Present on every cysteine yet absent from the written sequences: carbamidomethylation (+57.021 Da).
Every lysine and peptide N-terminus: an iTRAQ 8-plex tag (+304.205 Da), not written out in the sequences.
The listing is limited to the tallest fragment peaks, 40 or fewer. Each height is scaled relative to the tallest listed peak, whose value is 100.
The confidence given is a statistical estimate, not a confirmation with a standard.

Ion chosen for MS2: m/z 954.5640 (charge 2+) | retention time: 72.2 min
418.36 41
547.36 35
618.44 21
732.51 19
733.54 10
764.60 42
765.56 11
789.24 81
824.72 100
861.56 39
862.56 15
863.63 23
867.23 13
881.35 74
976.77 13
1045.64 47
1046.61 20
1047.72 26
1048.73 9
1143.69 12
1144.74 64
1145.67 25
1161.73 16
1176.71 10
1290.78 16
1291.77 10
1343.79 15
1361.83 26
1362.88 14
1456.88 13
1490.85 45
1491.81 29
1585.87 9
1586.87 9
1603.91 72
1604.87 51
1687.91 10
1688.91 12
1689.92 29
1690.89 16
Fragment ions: 418.36 [b_1], 547.36 [b_2], 618.44 [b_3], 732.51 [b_4], 733.54 [b_4 M+1], 764.60 [y_4], 765.56 [y_4 M+1], 789.24 [b_9 2+], 824.72 [b_10 2+], 861.56 [b_5], 862.56 [b_5 M+1], 863.63 [y_5], 881.35 [b_11 2+], 976.77 [y_6], 1045.64 [b_7], 1046.61 [b_7 M+1], 1047.72 [y_7], 1048.73 [y_7 M+1], 1144.74 [b_8], 1145.67 [b_8 M+1], 1176.71 [y_8], 1290.78 [y_9], 1291.77 [y_9 M+1], 1343.79 [y_10-H2O], 1361.83 [y_10], 1362.88 [y_10 M+1], 1490.85 [y_11], 1491.81 [y_11 M+1]
First choice: IEANEALVKALE (confidence 0.99)
Calculated monoisotopic mass: 1907.1189 Da
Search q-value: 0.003
Order not fixed by the main ion series: none

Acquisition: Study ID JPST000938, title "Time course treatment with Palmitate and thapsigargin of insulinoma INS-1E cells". The sample was sourced from Rattus rattus. Sample conditions: material: INS-1E insulinoma cells; strain: INS-1E. The peptides come from proteins digested with trypsin. Spectra from LTQ Orbitrap Velos, fragmentation method CID. Fragment tolerance: 0.5 m/z.